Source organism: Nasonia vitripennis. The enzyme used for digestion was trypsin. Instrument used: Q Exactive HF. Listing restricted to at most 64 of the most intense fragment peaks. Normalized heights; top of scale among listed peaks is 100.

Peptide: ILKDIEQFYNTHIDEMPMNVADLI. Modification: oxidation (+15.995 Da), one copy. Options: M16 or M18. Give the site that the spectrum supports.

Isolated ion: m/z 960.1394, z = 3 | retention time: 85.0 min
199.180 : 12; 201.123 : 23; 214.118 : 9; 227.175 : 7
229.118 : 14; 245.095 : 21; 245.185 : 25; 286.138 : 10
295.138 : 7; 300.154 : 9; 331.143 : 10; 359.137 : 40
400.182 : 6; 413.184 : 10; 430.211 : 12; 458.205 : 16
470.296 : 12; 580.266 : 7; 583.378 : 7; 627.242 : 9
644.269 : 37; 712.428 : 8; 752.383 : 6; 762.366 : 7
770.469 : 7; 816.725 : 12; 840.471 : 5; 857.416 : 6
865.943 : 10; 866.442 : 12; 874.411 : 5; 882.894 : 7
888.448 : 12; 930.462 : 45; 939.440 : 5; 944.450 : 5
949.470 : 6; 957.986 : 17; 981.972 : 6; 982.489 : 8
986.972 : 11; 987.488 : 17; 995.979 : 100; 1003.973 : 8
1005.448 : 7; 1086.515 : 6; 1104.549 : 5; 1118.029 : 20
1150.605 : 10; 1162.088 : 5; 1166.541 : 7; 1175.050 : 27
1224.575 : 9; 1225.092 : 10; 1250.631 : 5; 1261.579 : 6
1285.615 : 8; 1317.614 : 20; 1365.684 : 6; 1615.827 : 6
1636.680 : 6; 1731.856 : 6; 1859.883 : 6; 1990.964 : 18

The position is M18, as in ILKDIEQFYNTHIDEMPM[Oxidation]NVADLI. The signal assigned to y8 at 888.448, b16^2+ at 995.979 and b16 at 1990.964 is compatible with M18 and not with M16.

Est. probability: 0.99
Labelled peaks: 199.180: a2, 201.123: int DI-CO, 214.118: int NV, 227.175: b2, 229.118: int DI, 245.095: int PM[Oxidation], 245.185: y2, 286.138: int VAD, 300.154: int ADL, 359.137: int PM[Oxidation]N, 400.182: int NVAD, 458.205: int PM[Oxidation]NV, 470.296: b4, 583.378: b5, 644.269: int PM[Oxidation]NVAD, 712.428: b6, 840.471: b7, 857.416: b14-NH3^2+, 865.943: b14^2+, 866.442: b14^2+ isotope, 888.448: y8, 930.462: b15^2+, 986.972: b16-H2O^2+, 987.488: b16-NH3^2+, 995.979: b16^2+, 1118.029: b18^2+, 1150.605: b9, 1166.541: b19-NH3^2+, 1175.050: b19^2+, 1224.575: b20^2+, 1317.614: b22^2+, 1365.684: b11, 1615.827: b13, 1859.883: b15, 1990.964: b16